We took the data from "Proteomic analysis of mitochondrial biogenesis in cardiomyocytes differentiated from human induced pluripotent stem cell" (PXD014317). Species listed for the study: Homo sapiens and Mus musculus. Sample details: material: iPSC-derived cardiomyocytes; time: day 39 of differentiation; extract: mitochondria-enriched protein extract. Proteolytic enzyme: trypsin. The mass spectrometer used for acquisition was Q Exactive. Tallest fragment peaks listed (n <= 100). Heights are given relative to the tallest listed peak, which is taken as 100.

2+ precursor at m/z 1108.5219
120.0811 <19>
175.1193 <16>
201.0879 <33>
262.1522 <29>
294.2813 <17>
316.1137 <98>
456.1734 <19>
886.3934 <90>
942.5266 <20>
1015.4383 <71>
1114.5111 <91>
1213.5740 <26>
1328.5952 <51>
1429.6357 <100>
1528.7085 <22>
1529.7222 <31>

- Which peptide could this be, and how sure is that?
  AEDLSATVTDVVEGQEYSFR (0.99)

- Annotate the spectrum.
  1429.6357 → y12
316.1137 → b3
1114.5111 → y9
886.3934 → y7
1015.4383 → y8
1328.5952 → y11
201.0879 → b2
1529.7222 → y13 iso1
1213.5740 → y10
1528.7085 → y13
120.0811 → immonium F
175.1193 → y1

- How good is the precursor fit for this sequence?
  The expected m/z is 1108.5213, making the error +0.5 ppm.

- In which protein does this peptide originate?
  Titin (TTN, Q8WZ42, Homo sapiens), residues 14172 to 14191 (other genes whose proteins hold it: 1).

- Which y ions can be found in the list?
  y1, y7, y8, y9, y10, y11, y12 and y13.